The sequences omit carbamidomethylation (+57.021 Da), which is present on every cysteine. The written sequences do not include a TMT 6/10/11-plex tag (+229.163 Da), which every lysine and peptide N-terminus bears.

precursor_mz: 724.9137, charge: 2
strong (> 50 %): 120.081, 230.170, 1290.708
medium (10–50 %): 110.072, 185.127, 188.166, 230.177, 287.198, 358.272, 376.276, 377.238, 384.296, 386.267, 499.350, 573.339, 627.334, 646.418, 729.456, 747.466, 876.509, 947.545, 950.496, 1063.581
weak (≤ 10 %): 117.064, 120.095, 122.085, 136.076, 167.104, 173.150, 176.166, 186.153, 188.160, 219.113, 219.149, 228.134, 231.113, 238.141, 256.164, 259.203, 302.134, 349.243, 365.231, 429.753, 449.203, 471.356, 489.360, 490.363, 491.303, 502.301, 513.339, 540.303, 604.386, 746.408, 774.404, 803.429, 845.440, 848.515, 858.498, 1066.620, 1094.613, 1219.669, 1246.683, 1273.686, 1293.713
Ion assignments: 376.276 [y1 +K] | 491.303 [y2 +D] | 604.386 [y3 +L] | 377.238 [b1 +F] | 540.303 [b2 +Y] | 627.334 [b3 +S] | 774.404 [b4 +F] | 845.440 [b5 +A] | 349.243 [a1] | 746.408 [a4] | 120.081 [F immonium] | 136.076 [Y immonium] | 230.170 [tag ion]
Suggested sequence: FYSFALDK (99%)
Monoisotopic mass: 1447.8117 Da | Intensity explained: 29% | Protein match: Msx2-interacting protein (SPEN, Q96T58) | Residues: 1431-1438 | Taxon: Homo sapiens

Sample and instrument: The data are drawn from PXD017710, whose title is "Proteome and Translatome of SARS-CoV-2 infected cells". Taxonomy: Homo sapiens. The sample: run type: fraction series; material: cells; fraction: 7. Proteolytic enzyme: trypsin. Spectra were acquired by HCD fragmentation; the instrument was Q Exactive HF.